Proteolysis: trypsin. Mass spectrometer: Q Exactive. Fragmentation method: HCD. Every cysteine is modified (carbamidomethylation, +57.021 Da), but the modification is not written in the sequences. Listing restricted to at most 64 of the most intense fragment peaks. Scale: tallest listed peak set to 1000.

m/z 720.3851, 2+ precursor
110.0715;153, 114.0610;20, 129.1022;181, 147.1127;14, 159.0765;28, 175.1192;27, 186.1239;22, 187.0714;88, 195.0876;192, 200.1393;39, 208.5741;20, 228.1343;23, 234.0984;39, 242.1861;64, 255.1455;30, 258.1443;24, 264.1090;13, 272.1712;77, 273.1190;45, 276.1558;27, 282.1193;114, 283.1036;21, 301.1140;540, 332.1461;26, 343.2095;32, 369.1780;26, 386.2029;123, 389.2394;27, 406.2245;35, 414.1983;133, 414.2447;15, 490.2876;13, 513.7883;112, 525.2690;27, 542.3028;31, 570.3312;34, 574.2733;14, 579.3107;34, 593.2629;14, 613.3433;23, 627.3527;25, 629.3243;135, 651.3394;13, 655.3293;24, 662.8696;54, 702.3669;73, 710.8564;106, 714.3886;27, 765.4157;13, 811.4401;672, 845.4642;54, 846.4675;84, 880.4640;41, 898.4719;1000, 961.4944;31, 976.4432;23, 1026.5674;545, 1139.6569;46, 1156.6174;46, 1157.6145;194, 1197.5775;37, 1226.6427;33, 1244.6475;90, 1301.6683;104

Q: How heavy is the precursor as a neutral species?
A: M = (m/z − 1.00728) × 2 = 1438.756 Da.

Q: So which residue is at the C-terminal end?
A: That is arginine (R).

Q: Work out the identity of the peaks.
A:
175.12 y1 +R
272.17 y2 +P
343.21 y3 +A
414.24 y4 +A
613.34 y6 +AQ
714.39 y7 +T
811.44 y8 +P
406.22 y8²⁺
1026.57 y10 +KS
513.79 y10²⁺
1139.66 y11 +I
570.33 y11²⁺
627.35 y12²⁺ +N
662.87 y13²⁺ +A
187.07 b2 +DA
301.11 b3 +N
414.20 b4 +I
629.32 b6 +KS
898.47 b9 +PTA
255.15 y2-NH3
283.10 b3-H2O
525.27 b5-NH3
159.08 a2
273.12 a3
386.20 a4
200.14 internal NI-CO
228.13 internal NI
242.19 internal IK

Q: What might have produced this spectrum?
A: DANIKSPTAQAAPR (prob. 99%)

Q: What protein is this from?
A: Isoform 2 of KH domain-containing RNA-binding protein QKI (QKI, Q96PU8-3), residues 206 to 219; the same sequence is also encoded elsewhere (other genes: 1).

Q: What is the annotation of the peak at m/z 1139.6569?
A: What appears at m/z 1139.6569 is y11, namely the last 11 residues (IKSPTAQAAPR), charge 1+.

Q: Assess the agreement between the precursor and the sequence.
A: From the calculated m/z, 720.3837, an error of +1.9 ppm follows.